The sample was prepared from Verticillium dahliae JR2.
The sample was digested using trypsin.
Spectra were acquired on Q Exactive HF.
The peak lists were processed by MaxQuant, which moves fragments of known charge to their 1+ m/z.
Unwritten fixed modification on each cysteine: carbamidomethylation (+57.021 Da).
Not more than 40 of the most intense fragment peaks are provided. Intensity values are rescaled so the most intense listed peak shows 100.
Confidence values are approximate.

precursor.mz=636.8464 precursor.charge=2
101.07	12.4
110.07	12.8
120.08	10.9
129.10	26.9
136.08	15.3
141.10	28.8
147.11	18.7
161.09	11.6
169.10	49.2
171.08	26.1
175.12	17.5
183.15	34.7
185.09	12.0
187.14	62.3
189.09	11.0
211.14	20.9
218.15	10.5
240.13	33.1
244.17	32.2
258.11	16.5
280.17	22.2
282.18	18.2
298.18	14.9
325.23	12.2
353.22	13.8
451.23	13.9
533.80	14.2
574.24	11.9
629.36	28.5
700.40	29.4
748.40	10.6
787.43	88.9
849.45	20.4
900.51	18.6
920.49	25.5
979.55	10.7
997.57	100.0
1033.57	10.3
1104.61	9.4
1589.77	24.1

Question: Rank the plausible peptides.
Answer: TSSPLSAGGLSAPK, 99%

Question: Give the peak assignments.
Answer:
mz,ion
129.10,y(1)-H2O
141.10,AP-CO internal
147.11,y(1)
161.09,a(2)
169.10,AP internal
171.08,b(2)-H2O
183.15,PL-CO internal
185.09,SP internal
189.09,b(2)
211.14,PL internal
244.17,y(2)
258.11,b(3)-H2O
298.18,y(3)-NH3
533.80,y(12)-H2O²⁺
629.36,y(7)
700.40,y(8)
787.43,y(9)
900.51,y(10)
979.55,y(11)-H2O
997.57,y(11)

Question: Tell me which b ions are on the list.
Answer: b2.

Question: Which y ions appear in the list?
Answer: y1, y2, y7, y8, y9, y10 and y11.

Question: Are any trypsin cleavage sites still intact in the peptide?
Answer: No missed sites.